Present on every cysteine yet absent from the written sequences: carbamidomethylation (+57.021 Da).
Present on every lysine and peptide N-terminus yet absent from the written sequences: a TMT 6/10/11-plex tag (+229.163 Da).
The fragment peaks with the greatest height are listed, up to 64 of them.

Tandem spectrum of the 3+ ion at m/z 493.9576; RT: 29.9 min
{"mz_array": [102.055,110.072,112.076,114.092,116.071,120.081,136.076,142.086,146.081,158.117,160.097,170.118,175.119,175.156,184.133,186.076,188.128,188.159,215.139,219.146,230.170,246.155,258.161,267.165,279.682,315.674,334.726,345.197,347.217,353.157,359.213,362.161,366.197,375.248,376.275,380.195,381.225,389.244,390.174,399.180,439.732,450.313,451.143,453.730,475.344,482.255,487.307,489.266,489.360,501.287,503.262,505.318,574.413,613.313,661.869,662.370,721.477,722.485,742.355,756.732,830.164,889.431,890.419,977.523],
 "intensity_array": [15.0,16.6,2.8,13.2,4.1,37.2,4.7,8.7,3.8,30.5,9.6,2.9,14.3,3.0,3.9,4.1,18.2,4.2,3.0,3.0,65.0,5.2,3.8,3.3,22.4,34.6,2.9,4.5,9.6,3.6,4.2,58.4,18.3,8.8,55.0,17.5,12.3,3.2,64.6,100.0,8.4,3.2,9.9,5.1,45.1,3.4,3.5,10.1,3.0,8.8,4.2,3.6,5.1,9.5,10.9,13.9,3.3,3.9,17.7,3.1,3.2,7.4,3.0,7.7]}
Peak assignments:
376.275 → y1 +K
475.344 → y2 +V
574.413 → y3 +V
721.477 → y4 +F
359.213 → b1 +E
258.161 → b2++ +R
315.674 → b3++ +D
380.195 → b4++ +E
453.730 → b5++ +F
503.262 → b6++ +V
613.313 → b3-NH3
742.355 → b4-NH3
889.431 → b5-NH3
102.055 → imm E
120.081 → imm F
230.170 → tag ion
First choice: ERDEFVVK
Estimated probability: 99%
Mods: only the fixed ones; Molecular formula: C61[13C]8H112N14[15N]2O19; Calculated mass: 1478.8499 Da; Protein match: Glutamine and serine-rich protein 1 (Qser1, A0A338P6K9); Observed mass: 1478.851 Da; Order taken from the database: none

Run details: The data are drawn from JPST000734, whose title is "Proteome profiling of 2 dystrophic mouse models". The sample analysed here came from Mus musculus. Conditions of this sample: strain: C57BL/6 background; material: tibialis anterior muscle; health: mixed: healthy and Duchenne muscular dystrophy models; multiplexed genotypes: wild type, mdx, mdx52 (3 mice each); fraction: IEF fraction 58. The proteins were cleaved with trypsin. Fragmentation: HCD; instrument: Q Exactive.